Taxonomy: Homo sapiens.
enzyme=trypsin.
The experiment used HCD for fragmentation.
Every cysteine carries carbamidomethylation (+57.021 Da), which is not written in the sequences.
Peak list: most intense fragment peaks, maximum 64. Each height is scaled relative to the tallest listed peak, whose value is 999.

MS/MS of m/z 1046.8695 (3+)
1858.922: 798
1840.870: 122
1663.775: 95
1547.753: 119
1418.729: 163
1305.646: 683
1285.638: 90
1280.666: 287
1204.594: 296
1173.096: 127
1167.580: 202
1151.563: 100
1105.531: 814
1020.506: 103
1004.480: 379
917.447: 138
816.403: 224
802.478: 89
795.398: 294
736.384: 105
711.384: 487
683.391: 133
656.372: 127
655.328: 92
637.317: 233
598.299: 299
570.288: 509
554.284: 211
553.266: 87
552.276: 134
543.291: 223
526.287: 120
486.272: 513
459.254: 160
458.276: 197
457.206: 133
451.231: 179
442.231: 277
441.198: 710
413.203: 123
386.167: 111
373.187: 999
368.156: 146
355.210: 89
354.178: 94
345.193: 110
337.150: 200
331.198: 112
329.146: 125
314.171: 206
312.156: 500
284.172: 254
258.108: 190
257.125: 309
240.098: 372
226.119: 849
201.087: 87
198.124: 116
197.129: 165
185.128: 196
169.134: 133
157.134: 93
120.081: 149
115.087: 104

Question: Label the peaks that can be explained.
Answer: F immonium 120.081; a2+ 157.134; internal PV-CO 169.134; b2+ 185.128; internal PV 197.129; internal QP-CO 198.124; internal AE 201.087; internal QP 226.119; internal EQ-H2O 240.098; internal QQ 257.125; internal EQ 258.108; y2+ 284.172; internal PVD 312.156; b3+ 314.171; internal AEQ 329.146; internal QQP 354.178; y3+ 355.210; internal EQQ-H2O 368.156; internal PQF 373.187; internal EQQ 386.167; internal PVDE 441.198; b4+ 442.231; internal QPQP 451.231; internal AEQQ 457.206; internal PQFI 486.272; y5+ 543.291; b5-H2O+ 552.276; y10++ 553.266; internal PVDEI 554.284; b5+ 570.288; internal PQPQF 598.299; internal PVDEIT 655.328; y6+ 656.372; internal PQPQFI 711.384; b7+ 795.398; y7+ 816.403; y8+ 917.447; y9+ 1004.480; b9+ 1020.506; y10+ 1105.531; b10+ 1167.580; y11+ 1204.594; b11+ 1280.666; y12+ 1305.646; y13+ 1418.729; y17+ 1858.922

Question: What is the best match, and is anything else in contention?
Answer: LAEQQPQPQFIPVDEITVTSTCLTSAHK 99%

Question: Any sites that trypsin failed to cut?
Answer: Zero.

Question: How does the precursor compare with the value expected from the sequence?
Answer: The calculated value is m/z 1046.8640, and the resulting error is +5.2 ppm.